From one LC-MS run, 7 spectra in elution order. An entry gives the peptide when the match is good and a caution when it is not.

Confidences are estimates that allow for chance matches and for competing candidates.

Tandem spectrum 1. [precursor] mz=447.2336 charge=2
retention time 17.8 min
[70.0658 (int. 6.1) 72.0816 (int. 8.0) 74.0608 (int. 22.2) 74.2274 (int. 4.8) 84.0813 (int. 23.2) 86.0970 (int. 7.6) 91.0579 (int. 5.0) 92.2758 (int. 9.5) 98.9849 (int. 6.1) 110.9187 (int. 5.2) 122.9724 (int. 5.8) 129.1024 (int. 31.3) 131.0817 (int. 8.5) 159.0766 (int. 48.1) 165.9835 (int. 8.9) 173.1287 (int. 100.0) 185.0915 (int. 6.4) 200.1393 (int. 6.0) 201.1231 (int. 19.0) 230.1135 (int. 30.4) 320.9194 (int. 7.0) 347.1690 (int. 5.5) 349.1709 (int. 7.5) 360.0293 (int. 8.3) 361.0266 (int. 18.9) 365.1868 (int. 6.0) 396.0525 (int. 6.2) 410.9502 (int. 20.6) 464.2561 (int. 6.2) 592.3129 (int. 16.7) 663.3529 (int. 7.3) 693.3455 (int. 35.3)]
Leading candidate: TGAAGAVAM[Oxidation]K picked at isotope +1
Conf.: near certain, 99%
Share of listed intensity explained: 41%
Bond coverage: 5 of 9
Order not shown by the fragments: T1-G2, G5-A6, A8-K10
Matched peaks: y(3) (365.1868); y(4) (464.2561); y(6) (592.3129); y(7) (663.3529); b(2) (159.0766); b(3) (230.1135); y(1)-18 (129.1024); a(1) (74.0608); a(2) (131.0817); imm. V (72.0816); imm. K-17 (84.0813)

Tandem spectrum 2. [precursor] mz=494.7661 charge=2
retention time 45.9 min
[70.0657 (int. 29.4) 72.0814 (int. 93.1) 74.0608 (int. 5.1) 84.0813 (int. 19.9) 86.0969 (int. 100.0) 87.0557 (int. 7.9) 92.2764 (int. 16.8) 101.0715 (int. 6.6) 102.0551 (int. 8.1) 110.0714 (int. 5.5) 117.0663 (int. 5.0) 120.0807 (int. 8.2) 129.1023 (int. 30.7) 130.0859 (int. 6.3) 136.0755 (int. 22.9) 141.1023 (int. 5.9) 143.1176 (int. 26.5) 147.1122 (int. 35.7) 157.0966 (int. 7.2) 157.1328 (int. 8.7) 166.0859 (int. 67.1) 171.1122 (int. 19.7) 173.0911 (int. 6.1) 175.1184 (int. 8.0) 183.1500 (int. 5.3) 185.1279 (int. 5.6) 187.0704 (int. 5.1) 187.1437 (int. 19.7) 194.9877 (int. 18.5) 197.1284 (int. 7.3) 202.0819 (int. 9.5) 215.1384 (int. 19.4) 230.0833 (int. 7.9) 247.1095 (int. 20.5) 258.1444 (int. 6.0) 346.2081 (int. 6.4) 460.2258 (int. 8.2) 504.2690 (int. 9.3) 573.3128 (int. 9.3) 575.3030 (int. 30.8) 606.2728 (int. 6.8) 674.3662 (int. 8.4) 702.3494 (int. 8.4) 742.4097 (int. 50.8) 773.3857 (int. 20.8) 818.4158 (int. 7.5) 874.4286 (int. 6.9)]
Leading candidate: LTAELNNGR picked at isotope +1
Conf.: very likely, 95%
Share of listed intensity explained: 27%
Bond coverage: 6 of 8
Order not shown by the fragments: N6-G8
Matched peaks: y(1) (175.1184); y(4) (460.2258); y(5) (573.3128); y(6) (702.3494); y(7) (773.3857); y(8) (874.4286); b(2) (215.1384); b(2)-18 (197.1284); a(2) (187.1437); imm. T (74.0608); imm. L/I (86.0969); imm. N (87.0557); imm. E (102.0551)

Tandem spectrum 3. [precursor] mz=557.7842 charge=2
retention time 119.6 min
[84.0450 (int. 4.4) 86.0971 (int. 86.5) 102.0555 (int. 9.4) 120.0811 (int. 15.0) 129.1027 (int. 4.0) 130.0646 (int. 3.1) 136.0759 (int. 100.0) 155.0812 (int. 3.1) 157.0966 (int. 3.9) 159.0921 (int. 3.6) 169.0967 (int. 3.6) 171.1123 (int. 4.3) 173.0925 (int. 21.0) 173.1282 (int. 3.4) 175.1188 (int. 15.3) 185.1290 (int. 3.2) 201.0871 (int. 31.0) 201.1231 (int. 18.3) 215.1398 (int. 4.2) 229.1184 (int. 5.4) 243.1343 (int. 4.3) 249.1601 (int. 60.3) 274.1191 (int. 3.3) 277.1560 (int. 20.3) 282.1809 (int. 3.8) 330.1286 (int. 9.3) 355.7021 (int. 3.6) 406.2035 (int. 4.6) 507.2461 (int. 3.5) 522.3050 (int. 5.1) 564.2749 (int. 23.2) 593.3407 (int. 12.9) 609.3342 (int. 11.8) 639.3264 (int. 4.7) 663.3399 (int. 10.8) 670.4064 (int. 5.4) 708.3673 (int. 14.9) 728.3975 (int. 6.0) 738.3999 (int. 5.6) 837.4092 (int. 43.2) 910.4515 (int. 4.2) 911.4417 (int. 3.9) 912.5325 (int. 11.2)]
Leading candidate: YLEEKEFR picked at isotope +1
Conf.: very likely, 85%
Share of listed intensity explained: 64%
Bond coverage: 4 of 7
Order not shown by the fragments: Y1-L2, E4-K5, E6-F7
Matched peaks: y(1) (175.1188); y(5) (708.3673); y(6) (837.4092); b(2) (277.1560); b(3) (406.2035); b(5) (663.3399); a(2) (249.1601); LE-28 internal (215.1398); LE internal (243.1343); imm. E-18 (84.0450); imm. L/I (86.0971); imm. E (102.0555); imm. F (120.0811); imm. Y (136.0759)

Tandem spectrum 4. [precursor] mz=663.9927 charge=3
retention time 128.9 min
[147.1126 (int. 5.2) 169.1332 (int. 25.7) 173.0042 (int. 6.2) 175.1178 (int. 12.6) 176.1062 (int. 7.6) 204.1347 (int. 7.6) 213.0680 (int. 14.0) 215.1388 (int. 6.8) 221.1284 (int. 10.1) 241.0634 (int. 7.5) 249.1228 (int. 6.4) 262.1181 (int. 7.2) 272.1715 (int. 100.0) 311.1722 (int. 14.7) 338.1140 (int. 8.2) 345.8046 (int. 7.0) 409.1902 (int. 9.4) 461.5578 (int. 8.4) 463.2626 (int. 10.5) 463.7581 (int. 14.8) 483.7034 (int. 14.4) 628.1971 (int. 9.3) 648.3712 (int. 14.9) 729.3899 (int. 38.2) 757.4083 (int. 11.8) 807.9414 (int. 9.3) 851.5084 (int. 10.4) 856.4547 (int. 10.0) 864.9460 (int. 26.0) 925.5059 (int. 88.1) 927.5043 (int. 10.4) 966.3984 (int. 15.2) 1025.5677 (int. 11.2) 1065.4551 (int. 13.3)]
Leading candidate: C[Carbamidomethyl]TDTGAPIQVPVGPETLGR + a sodium ion in place of a proton (+21.982 Da) (site open)
Conf.: toss-up, 40%
Matched peaks: y(1) (175.1178); y(7) (729.3899); y(9) (925.5059); y(9)(2+) (463.2626); y(17)(2+) (864.9460); b(6) (628.1971); b(9) (966.3984); b(10) (1065.4551)

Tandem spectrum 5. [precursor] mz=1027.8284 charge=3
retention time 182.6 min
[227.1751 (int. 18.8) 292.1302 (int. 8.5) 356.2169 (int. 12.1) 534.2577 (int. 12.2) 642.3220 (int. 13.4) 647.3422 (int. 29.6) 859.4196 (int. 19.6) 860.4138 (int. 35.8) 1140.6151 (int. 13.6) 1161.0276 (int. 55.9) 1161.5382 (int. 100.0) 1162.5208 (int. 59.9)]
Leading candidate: LLEYGAIPLTFSDESGHVYEPNGIDESK picked at isotope +1
Conf.: toss-up, 50%
Lower-ranked matches: LLEYGAIPLTFSDESGHVYEPN[Deamidated]GIDESK, long shot, 10%
Deamidation and a 13C precursor both add about 1 Da.
Matched peaks, taking the likeliest candidate: y(8) (859.4196); y(21)(2+) (1161.0276); b(2) (227.1751); b(3) (356.2169); b(6) (647.3422); YGA internal (292.1302); y(21)(2+) iso1 (1161.5382)

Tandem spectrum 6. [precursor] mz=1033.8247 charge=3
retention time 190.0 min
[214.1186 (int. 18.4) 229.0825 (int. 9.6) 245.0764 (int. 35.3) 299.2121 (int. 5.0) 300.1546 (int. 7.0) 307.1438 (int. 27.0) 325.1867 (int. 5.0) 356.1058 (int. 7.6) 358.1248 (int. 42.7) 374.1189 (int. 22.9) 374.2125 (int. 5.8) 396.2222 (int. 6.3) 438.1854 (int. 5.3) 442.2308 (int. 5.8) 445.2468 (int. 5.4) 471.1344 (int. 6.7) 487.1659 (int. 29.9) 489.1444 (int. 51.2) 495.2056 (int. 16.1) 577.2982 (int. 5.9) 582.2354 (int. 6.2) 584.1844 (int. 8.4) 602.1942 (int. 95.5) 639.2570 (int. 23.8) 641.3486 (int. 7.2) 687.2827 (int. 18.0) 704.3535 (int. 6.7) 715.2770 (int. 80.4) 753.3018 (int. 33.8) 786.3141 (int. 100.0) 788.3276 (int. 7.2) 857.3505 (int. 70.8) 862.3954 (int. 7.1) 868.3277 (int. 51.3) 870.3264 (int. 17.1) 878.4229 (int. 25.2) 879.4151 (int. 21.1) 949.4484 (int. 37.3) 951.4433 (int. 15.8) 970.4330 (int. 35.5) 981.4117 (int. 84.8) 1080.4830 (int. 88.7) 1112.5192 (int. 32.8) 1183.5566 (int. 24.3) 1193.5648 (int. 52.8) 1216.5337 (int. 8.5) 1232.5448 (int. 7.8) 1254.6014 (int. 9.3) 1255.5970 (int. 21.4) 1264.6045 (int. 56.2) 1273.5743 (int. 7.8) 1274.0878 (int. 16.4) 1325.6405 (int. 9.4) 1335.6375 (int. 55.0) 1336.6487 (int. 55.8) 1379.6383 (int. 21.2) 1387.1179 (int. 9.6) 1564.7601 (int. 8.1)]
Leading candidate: AAAIDINNTGPGDFPLNAAAAYASSQMAAQR + a sodium ion in place of a proton (+21.982 Da) (site open)
Conf.: toss-up, 40%
Matched peaks: y(3) (374.2125); y(4) (445.2468); y(6) (704.3535); y(8) (878.4229); y(9) (949.4484); y(10) (1112.5192); y(11) (1183.5566); y(12) (1254.6014); y(13) (1325.6405); y(27)(2+) (1387.1179); b(3) (214.1186); b(6) (577.2982); b(13) (1232.5448); b(14) (1379.6383)

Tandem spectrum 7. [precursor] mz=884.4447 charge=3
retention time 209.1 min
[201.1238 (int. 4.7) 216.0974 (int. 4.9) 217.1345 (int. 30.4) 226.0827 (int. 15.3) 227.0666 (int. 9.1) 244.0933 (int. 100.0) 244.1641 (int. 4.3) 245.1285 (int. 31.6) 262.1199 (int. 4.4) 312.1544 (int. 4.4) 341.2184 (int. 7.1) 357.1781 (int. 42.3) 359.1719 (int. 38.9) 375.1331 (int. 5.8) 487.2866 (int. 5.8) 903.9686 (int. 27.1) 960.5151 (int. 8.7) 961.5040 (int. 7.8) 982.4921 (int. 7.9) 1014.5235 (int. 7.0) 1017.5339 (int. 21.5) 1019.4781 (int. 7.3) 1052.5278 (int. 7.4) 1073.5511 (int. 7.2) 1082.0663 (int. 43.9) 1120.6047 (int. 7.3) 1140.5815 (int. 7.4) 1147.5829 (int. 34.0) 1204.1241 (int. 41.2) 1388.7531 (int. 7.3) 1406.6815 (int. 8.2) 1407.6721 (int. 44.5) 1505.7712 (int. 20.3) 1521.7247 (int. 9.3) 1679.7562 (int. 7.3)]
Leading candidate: DQLMENLTSLYQSIEQNRPSGVK picked at isotope +1
Conf.: very likely, 90%
Share of listed intensity explained: 62%
Bond coverage: 9 of 22
Order not shown by the fragments: D1-Q2, T8-L10, Y11-I14, E15-R18, P19-K23
Matched peaks: y(5) (487.2866); y(9) (1014.5235); y(13) (1505.7712); y(16)(2+) (903.9686); y(17)(2+) (960.5151); y(18)(2+) (1017.5339); y(19)(2+) (1082.0663); y(20)(2+) (1147.5829); y(21)(2+) (1204.1241); b(2) (244.0933); b(3) (357.1781); y(19)-17(2+) (1073.5511); b(2)-18 (226.0827); b(2)-17 (227.0666); a(2) (216.0974); SL internal (201.1238); MEN internal (375.1331)

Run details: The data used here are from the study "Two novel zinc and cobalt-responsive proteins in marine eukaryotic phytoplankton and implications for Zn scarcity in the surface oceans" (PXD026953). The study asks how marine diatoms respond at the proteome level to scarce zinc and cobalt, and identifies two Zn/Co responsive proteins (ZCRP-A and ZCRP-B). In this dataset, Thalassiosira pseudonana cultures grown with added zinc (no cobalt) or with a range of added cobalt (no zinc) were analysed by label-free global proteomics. The sample: organism: Thalassiosira pseudonana; strain: CCMP1335; material: whole cells; treatment: zinc added (no cobalt); time: log phase; medium: EDTA-buffered trace metal seawater medium. The digestion used trypsin. Recorded on Q Exactive.